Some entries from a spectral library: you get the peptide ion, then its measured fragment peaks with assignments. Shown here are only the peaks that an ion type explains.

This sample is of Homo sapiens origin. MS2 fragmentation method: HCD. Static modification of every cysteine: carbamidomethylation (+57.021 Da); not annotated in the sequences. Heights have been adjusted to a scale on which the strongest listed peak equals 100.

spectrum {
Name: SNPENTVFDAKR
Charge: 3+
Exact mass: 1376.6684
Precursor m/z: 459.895
112.087 | 2 (Imm-R-NH3) / 120.081 | 24 (Imm-F) / 158.093 | 5 (y1-NH3) / 174.087 | 6 (a2) / 175.119 | 50 (y1)
184.072 | 5 (b2-H2O) / 185.056 | 27 (b2-NH3) / 187.629 | 17 (y3(2+)) / 198.087 | 2 (internal-NT-H2O) / 199.108 | 39 (internal-PE-CO)
200.139 | 2 (internal-AK) / 202.082 | 39 (b2) / 216.098 | 5 (internal-NT) / 226.082 | 3 (internal-EN-H2O) / 227.102 | 36 (internal-PE)
244.093 | 2 (internal-EN) / 263.104 | 4 (internal-FD) / 282.108 | 5 (b3-NH3) / 286.186 | 2 (y2-NH3) / 297.156 | 5 (internal-NTV-H2O)
303.213 | 8 (y2) / 315.165 | 2 (internal-NTV) / 318.677 | 10 (y5(2+)) / 341.145 | 26 (internal-NPE) / 357.225 | 2 (y3-NH3)
368.212 | 3 (y6(2+)) / 374.251 | 61 (y3) / 392.871 | 13 (y10(3+)) / 418.733 | 2 (y7(2+)) / 442.193 | 18 (internal-PENT)
466.753 | 3 (y8-H2O(2+)) / 467.245 | 2 (y8-NH3(2+)) / 472.254 | 2 (y4-NH3) / 475.758 | 9 (y8(2+)) / 489.278 | 34 (y4)
531.273 | 6 (y9-H2O(2+)) / 540.276 | 4 (y9(2+)) / 541.262 | 5 (internal-PENTV) / 579.799 | 4 (y10-H2O(2+)) / 580.296 | 7 (y10-NH3(2+))
588.804 | 25 (y10(2+)) / 618.333 | 4 (y5-H2O) / 636.346 | 100 (y5) / 735.415 | 35 (y6) / 819.435 | 2 (y7-NH3)
836.463 | 23 (y7) / 932.501 | 5 (y8-H2O) / 933.486 | 10 (y8-NH3) / 950.504 | 38 (y8) / 1061.538 | 4 (y9-H2O)
1079.547 | 13 (y9)
}
Confidence in the match: 99%